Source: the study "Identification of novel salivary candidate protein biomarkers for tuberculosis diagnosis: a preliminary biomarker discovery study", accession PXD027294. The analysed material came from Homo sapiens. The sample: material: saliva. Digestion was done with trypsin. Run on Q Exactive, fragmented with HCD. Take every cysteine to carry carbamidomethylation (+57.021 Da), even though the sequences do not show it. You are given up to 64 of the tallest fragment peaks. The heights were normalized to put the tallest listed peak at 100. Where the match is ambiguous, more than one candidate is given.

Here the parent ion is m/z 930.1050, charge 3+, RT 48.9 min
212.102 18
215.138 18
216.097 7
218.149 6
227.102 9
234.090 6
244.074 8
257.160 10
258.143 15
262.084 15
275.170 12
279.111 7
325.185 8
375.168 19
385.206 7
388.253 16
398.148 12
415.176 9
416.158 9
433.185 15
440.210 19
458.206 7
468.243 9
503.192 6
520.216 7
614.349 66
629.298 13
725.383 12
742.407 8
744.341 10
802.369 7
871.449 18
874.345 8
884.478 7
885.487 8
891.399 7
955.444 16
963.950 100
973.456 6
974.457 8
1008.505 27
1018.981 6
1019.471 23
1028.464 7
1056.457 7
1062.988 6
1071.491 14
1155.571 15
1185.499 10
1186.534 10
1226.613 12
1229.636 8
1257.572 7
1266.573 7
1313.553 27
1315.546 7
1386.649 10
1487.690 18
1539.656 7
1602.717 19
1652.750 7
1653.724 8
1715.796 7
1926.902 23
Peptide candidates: unidentified
Measured neutral mass: 2787.293 Da